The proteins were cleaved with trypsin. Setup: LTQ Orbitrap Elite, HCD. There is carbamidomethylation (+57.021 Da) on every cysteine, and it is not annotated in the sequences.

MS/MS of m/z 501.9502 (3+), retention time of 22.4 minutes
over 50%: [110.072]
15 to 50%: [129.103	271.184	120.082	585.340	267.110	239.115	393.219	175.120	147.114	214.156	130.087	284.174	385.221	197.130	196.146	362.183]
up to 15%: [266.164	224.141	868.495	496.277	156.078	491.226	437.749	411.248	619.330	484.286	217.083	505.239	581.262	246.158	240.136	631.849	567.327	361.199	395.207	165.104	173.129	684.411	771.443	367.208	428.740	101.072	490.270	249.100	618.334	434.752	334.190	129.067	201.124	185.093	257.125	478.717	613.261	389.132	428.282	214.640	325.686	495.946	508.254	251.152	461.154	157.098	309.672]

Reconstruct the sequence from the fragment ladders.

A neutral mass of 1502.829 Da follows from the precursor at m/z 501.9502 with charge 3+.

y series | from C-terminus | start H2O + H+ (19.018):
y1 147.114: +128.096 = K
y2 284.174: +137.060 = H
y3 385.221: +101.047 = T
y4 484.286: +99.065 = V
y5 585.340: +101.054 = T
y6 684.411: +99.071 = V
y7 771.443: +87.032 = S
y8 868.495: +97.052 = P
Last y -> MH+ (whole peptide): 635.34 = a stretch of undetermined residues

Result: [635.34]PSVTVTHK, incomplete where a mass is shown.

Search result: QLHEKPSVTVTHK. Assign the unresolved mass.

635.34: QLHEK, 635.339 by calculation
Calculated mass 1502.821 Da; observed 1502.829 Da.

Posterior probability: 99%
Peak annotations: 101.072 a1, 110.072 immonium H, 129.103 y1-H2O, 130.087 y1-NH3, 147.114 y1, 157.098 internal PS-CO, 173.129 internal VT-CO, 185.093 internal PS, 201.124 internal VT, 214.156 a2, 224.141 b2-H2O, 239.115 internal TH, 249.100 internal HE-H2O, 251.152 internal LH, 266.164 y2-H2O, 267.110 internal HE, 284.174 y2, 309.672 b5-H2O^2, 334.190 y6-NH3^2, 361.199 b3-H2O, 362.183 b3-NH3, 367.208 b6^2, 385.221 y3, 395.207 internal HEK, 434.752 y8^2, 484.286 y4, 491.226 b4-NH3, 495.946 prec-H2O^3, 496.277 prec-NH3^3, 508.254 b4, 567.327 y5-H2O, 585.340 y5, 618.334 b5-H2O, 619.330 b5-NH3, 631.849 y11^2, 684.411 y6, 771.443 y7, 868.495 y8